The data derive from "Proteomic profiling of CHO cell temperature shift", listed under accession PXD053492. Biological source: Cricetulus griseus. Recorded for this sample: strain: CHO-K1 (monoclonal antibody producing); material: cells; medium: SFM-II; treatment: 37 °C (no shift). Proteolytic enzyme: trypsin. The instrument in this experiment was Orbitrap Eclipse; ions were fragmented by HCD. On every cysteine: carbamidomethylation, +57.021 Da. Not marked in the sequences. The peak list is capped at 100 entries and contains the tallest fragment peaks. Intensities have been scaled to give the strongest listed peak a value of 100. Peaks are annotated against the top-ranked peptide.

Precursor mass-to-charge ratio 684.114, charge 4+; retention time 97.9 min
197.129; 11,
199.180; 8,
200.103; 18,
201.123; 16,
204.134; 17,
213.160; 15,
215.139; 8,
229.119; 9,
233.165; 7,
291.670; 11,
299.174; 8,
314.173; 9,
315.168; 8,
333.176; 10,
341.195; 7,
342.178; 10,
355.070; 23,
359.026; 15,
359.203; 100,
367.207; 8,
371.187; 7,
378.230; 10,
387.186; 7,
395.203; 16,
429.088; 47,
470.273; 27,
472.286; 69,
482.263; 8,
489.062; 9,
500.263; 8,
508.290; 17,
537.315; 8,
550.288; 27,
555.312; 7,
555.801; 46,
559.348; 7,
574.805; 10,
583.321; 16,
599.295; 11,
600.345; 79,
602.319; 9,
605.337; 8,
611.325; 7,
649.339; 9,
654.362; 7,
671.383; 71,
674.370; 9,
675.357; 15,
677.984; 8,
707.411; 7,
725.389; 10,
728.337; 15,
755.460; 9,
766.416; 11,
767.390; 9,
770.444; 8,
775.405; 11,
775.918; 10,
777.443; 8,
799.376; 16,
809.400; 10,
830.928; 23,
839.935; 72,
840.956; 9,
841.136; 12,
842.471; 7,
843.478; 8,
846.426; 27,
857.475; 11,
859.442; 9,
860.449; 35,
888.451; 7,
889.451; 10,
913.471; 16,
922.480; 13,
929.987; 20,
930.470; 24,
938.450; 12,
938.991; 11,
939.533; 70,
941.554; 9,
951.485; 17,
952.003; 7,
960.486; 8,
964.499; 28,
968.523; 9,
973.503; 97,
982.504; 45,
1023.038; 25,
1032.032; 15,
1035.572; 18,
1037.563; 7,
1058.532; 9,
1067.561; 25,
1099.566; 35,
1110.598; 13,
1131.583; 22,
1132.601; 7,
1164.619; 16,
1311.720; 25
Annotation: 197.13 int(TI-H2O); 200.10 int(AQ); 201.12 a(2); 213.16 int(LV); 215.14 int(TI); 229.12 b(2); 291.67 y(5)-H2O++; 299.17 int(VAQ); 314.17 b(5)++; 341.20 y(3)-H2O; 342.18 y(3)-NH3; 359.20 y(3); 472.29 y(4); 550.29 b(9)++; 583.32 y(5)-NH3; 600.35 y(5); 654.36 y(6)-NH3; 671.38 y(6); 766.42 b(13)-H2O++; 770.44 y(7); 775.41 b(13)++; 830.93 b(14)-H2O++; 839.94 b(14)++; 857.48 y(8); 888.45 b(15)++; 929.99 b(16)-H2O++; 930.47 b(16)-NH3++; 938.99 b(16)++; 973.50 b(17)-H2O++; 982.50 b(17)++; 1023.04 b(18)-H2O++; 1032.03 b(18)++; 1037.56 y(10)-H2O; 1058.53 b(19)-H2O++; 1067.56 b(19)++; 1099.57 b(9); 1131.58 b(20)++; 1311.72 b(11)
Proposed peptides:
  LDLERETIELVHTEPTSVAQLPSR, 99%
Mods: none
Calculated monoisotopic mass: 2732.4345 Da
Matched intensity: 54%
Measured neutral mass: 2732.427 Da
Stretches of unproven order: L1-D2, L3-R5, E6-E9, L10-V11, H12-T13, P22-R24
Further peaks fit a co-eluting peptide: ASVHLWDLLEGK, 2+, precursor 684.37. Ions: 204.13 y(2); 333.18 y(3); 395.20 b(4); 508.29 b(5); 559.35 y(5); 674.37 y(6); 860.45 y(7); 922.48 b(8); 1110.60 y(9)